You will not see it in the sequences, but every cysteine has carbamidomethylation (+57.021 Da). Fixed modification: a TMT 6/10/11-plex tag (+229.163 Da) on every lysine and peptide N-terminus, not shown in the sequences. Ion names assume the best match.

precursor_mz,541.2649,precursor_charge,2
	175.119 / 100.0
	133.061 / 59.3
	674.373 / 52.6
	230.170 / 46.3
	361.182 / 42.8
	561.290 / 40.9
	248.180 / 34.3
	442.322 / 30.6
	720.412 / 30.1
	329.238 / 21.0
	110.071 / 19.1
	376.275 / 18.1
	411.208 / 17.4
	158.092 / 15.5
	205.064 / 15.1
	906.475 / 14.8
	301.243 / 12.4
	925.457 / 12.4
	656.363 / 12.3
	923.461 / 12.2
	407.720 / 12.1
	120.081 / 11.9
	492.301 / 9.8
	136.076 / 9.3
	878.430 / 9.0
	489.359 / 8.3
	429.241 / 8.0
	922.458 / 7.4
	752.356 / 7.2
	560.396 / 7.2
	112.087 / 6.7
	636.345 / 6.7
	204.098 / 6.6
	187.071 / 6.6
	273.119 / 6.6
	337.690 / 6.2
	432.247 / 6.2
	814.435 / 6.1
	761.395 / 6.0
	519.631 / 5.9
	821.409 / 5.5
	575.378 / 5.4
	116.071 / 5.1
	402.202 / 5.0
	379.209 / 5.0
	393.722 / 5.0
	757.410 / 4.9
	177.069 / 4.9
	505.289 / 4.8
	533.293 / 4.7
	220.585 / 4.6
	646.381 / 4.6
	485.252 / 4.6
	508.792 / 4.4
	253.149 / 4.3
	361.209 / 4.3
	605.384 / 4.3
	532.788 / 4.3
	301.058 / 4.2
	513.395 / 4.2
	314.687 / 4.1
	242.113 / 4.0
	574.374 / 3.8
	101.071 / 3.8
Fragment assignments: {"y1": 133.061, "y2": 204.098, "b1": 361.209, "b2": 432.247, "b3": 561.290, "b4": 674.373, "b5": 821.409, "b6": 878.430, "y2-NH3": 187.071, "b4-H2O": 656.363, "b5-CH4SO": 757.410, "b6-CH4SO": 814.435, "a3": 533.293, "a4": 646.381, "cleaved tag": 230.170}
What it could be: {"MAEIM[+15.9949]GAN": "very high"}
PTMs: oxidation on M5
Elemental formula: C41[13C]4H77N10[15N]O15S2
Calculated mass: 1080.5147 Da
Mass error: +0.5 ppm
Backbone bonds with an ion: 7 of 7
From protein: Iron-containing alcohol dehydrogenase (DQK91_21595, A0A6P1Z9T4)
Taxon: Oceanidesulfovibrio marinus
Precursor neutral mass: 1080.515 Da

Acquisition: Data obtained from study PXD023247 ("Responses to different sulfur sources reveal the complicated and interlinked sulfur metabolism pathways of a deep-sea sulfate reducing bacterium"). Taxon: Oceanidesulfovibrio marinus. Sample details: run type: fraction series; strain: CS1; material: cells. The sample was digested using trypsin. Acquisition: HCD on Q Exactive Plus.